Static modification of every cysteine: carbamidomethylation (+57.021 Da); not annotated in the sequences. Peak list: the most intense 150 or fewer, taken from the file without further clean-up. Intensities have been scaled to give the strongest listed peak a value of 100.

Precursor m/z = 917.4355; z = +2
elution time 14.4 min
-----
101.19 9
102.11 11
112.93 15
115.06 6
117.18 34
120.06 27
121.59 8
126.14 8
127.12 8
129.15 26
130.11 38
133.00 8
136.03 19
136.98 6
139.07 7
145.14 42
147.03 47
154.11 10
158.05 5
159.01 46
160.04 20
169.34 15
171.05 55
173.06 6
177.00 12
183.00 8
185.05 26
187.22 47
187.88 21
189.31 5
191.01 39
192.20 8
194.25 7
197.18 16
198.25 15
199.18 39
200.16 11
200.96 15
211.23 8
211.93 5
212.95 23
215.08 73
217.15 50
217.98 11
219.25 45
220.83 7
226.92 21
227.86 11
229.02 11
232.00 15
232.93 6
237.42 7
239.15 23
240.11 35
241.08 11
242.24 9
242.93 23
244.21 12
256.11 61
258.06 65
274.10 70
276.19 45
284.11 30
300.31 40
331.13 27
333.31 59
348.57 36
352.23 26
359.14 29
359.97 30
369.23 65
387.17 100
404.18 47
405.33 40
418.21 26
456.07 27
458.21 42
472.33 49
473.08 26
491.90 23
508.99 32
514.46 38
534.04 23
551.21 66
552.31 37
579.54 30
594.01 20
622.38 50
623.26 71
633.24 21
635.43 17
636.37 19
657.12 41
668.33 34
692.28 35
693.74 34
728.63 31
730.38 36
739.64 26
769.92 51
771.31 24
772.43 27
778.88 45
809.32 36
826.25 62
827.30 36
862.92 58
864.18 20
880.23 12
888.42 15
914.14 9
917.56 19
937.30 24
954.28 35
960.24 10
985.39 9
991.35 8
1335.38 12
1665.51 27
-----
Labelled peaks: 147.03 (y1 +K), 333.31 (y2 +W), 404.18 (y3 +A), 551.21 (y4 +F), 622.38 (y5 +A), 826.25 (y7 +GF), 954.28 (y8 +Q), 171.05 (b2 +IG), 258.06 (b3 +S), 387.17 (b4 +E), 880.23 (b8), 240.11 (b3-H2O), 991.35 (b9-NH3), 359.14 (a4), 120.06 (imm(F)), 136.03 (imm(Y)), 159.01 (imm(W)), 827.30 (y7 isotope)
Match: IGSEIGCYQGFAFAWK
Certainty: 99%
Not ruled out: none in contention
Chemical formula: C86H120N20O23S
Monoisotopic mass: 1832.8556 Da
Matched intensity: 24%
Bond coverage: 10 of 15
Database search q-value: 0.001

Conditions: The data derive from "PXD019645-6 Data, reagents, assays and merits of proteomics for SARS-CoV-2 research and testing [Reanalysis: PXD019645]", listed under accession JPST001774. Cell line lysates digested to peptides, analysed on an Orbitrap Fusion Lumos; includes stable isotope labelled and PRM assays; these runs are reprocessed search results. Digestion of the proteins employed trypsin. Measurements were performed with Orbitrap Fusion Lumos as the instrument. Fragment masses are of low resolution, good to about 0.5 m/z.